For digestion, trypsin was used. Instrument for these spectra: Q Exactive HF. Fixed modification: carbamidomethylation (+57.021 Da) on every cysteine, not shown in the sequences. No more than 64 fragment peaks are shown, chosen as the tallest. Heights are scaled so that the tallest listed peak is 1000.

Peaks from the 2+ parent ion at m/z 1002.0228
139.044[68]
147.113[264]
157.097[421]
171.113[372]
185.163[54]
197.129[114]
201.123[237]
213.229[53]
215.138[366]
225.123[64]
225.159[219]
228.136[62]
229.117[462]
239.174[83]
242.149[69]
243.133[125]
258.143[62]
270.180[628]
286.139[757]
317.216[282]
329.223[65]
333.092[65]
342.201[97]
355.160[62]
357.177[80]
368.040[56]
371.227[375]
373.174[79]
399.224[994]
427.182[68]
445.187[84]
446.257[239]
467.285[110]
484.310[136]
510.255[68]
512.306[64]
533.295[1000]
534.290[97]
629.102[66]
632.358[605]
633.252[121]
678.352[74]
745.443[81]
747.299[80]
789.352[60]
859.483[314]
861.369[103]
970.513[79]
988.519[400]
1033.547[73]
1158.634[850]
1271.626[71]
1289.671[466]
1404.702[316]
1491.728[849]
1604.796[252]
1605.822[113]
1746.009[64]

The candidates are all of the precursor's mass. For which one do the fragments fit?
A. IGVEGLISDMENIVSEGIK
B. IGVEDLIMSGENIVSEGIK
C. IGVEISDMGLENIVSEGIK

C = IGVEISDMGLENIVSEGIK. Count of matched b and y ions: 12 for A, 12 for B and 17 for C.

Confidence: confident, 99%
Assigned peaks:
* 533.295 = y5
* 399.224 = b4
* 1158.634 = y11
* 1491.728 = y14
* 286.139 = internal GVE
* 270.180 = b3
* 632.358 = y6
* 1289.671 = y12
* 229.117 = internal VE
* 157.097 = internal GV
* 988.519 = y9
* 371.227 = a4
* 171.113 = b2
* 215.138 = internal EI-CO
* 1404.702 = y13
* 859.483 = y8
* 317.216 = y3
* 147.113 = y1
* 1604.796 = y15
* 446.257 = y4
* 201.123 = internal IS
* 484.310 = a5
* 243.133 = internal EI
* 1605.822 = y15 iso1
* 534.290 = y5 iso1
* 342.201 = internal VEI
* 445.187 = internal EISD
* 745.443 = y7
* 357.177 = internal LEN
* 970.513 = y9-H2O
* 373.174 = internal VSEG
* 225.123 = internal EI-H2O
* 512.306 = b5
* 228.136 = internal NI